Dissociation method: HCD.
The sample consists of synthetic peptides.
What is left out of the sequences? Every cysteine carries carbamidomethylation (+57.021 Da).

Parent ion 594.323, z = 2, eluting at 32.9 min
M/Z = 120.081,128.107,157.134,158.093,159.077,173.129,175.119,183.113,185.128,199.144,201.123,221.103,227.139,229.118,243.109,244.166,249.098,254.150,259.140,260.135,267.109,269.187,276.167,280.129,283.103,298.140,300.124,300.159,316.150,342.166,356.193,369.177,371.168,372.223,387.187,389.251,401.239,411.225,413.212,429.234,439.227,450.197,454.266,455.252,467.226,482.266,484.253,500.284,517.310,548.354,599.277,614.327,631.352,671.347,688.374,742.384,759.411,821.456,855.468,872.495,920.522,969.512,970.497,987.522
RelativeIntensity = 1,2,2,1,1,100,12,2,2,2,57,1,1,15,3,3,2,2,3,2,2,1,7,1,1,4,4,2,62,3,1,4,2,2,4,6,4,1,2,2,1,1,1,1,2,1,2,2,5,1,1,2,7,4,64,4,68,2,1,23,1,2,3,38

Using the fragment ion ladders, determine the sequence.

Precursor record: m/z 594.323 | charge 2+ | neutral mass 1186.631 Da.

Start at 19.018 (water plus a proton) and follow the y series from the C-terminus:
y1 175.119: +156.101 = R
y2 276.167: +101.048 = T
y3 389.251: +113.084 = L/I
y4 517.310: +128.059 = Q
y5 631.352: +114.042 = N
y6 688.374: +57.022 = G
y7 759.411: +71.037 = A
y8 872.495: +113.084 = L/I
y9 987.522: +115.027 = D
Gap from the last y ion to MH+: 200.12 = a gap consistent with L/I + S, or T + V

In the b series, reading runs from the N-terminus and begins at a proton (1.007):
b2 201.123: +200.116 = a gap consistent with L/I + S, or T + V
b3 316.150: +115.027 = D
b4 429.234: +113.084 = L/I

What the steps support is [200.116]DLAGNQLTR; they leave the rest open. Mass does not tell L from I, so L stands for either.

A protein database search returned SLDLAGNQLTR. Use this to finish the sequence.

- SL: calculated 200.116, observed 200.116
Peptide mass: 1186.631 Da (calculated).

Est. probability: 99%
Interpreted peaks: 157.134: internal LA-28, 158.093: y1-17, 173.129: a2, 175.119: y1, 183.113: b2-18, 185.128: internal LA, 201.123: b2, 229.118: internal LD, 243.109: internal NQ, 259.140: y2-17, 276.167: y2, 298.140: b3-18, 316.150: b3, 356.193: internal NQL, 371.168: internal AGNQ, 372.223: y3-17, 389.251: y3, 401.239: a4, 411.225: b4-18, 413.212: internal GNQL, 429.234: b4, 482.266: b5-18, 500.284: y4-17, 517.310: y4, 614.327: y5-17, 631.352: y5, 688.374: y6, 742.384: y7-17, 759.411: y7, 855.468: y8-17, 872.495: y8, 969.512: y9-18, 970.497: y9-17, 987.522: y9